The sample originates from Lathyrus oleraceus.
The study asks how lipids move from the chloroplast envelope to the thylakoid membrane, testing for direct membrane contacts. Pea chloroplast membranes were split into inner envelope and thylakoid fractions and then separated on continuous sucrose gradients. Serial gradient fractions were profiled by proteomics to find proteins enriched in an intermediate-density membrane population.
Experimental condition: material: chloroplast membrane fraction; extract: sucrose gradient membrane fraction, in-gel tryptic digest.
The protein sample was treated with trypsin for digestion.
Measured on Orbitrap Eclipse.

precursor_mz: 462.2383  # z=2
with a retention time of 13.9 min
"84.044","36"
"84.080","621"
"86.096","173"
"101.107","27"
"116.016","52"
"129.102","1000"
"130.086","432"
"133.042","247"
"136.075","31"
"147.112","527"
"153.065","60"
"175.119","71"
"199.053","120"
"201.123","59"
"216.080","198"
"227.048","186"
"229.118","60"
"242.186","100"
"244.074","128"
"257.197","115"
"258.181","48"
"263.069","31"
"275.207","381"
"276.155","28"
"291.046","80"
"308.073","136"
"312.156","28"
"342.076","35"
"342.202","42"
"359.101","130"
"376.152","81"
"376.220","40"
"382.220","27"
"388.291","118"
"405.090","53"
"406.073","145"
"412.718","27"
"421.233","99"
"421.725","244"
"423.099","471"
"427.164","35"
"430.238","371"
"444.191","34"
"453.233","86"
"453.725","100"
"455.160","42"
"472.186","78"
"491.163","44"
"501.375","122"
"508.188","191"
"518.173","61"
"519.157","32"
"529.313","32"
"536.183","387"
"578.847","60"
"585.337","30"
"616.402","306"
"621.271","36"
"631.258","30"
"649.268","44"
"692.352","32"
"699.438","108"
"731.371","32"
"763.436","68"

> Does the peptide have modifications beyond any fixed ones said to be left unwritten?
Yes. Modification(s): carbamidomethylation on C1 and oxidation on M2.

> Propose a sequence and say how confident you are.
C(cam)M(ox)DLIKK
Reliability: 99%

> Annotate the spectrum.
y1-H2O+	129.102
imm K-NH3	84.080
y1+	147.112
b3+	423.099
y1-NH3+	130.086
b4+	536.183
y2+	275.207
p-CH4SO++	430.238
y5+	616.402
a1+	133.042
a4+	508.188
imm L/I	86.096
b2+	308.073
b3-CH4SO+	359.101
b2-CH4SO+	244.074
y4+	501.375
y3+	388.291
y2-H2O+	257.197
y6-CH4SO+	699.438
internal IK	242.186
p-NH3++	453.725
p-H2O++	453.233
internal M(ox)DL	376.152
b4-CH4SO+	472.186
y6+	763.436
b4-H2O+	518.173
internal DL	229.118
internal DL-CO	201.123
b3-H2O+	405.090
y2-NH3+	258.181
b5+	649.268
internal DLI	342.202
a5+	621.271
internal M(ox)D	263.069
b5-H2O+	631.258
y6++	382.220
imm K	101.107